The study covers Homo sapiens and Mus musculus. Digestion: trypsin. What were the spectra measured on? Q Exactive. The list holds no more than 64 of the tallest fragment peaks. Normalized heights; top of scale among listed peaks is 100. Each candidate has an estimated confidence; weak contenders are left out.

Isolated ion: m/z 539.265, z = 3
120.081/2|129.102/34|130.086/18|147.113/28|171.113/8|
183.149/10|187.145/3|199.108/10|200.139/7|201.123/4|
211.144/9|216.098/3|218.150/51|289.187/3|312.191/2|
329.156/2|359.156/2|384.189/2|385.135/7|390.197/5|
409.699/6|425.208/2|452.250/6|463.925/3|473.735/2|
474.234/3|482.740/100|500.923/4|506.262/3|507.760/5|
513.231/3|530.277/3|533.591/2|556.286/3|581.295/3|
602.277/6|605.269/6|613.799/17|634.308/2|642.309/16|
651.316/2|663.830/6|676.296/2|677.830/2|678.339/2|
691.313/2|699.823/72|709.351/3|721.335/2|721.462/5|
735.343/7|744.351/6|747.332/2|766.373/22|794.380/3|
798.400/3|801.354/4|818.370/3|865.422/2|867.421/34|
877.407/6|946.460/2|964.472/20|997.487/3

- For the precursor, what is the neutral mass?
  1614.773 Da, where the mass equals 3 times (m/z − 1.00728).

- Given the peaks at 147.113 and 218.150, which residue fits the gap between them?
  Subtraction gives 71.037, which matches the residue mass of alanine (A) (71.037).

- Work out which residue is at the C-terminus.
  Lysine (K).

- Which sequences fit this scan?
  DGRFEGRPVPDGDAK
Chance of being right: 99%
Alternative assignments: none in contention

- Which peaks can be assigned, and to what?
  imm. F 120.08 | y1-H2O 129.10 | y1-NH3 130.09 | y1 147.11 | y2-H2O 200.14 | y2-NH3 201.12 | y2 218.15 | b3 329.16 | internal PDGD 385.14 | y4 390.20 | b7²⁺ 409.70 | y14³⁺ 500.92 | y10²⁺ 506.26 | b9²⁺ 507.76 | prec-NH3³⁺ 533.59 | b10²⁺ 556.29 | y6 602.28 | b5 605.27 | b11²⁺ 613.80 | b12²⁺ 642.31 | b13-NH3²⁺ 691.31 | b13²⁺ 699.82 | b14²⁺ 735.34 | y8 798.40 | b7-NH3 801.35 | b9-NH3 997.49
Probably mixed in: IPTGQEYAAK, 2+, precursor 539.28. Ions: b2 211.14 | y3 289.19 | b3 312.19 | y4 452.25 | y5 581.30 | y6 709.35 | y7 766.37 | y8 867.42 | y9 964.47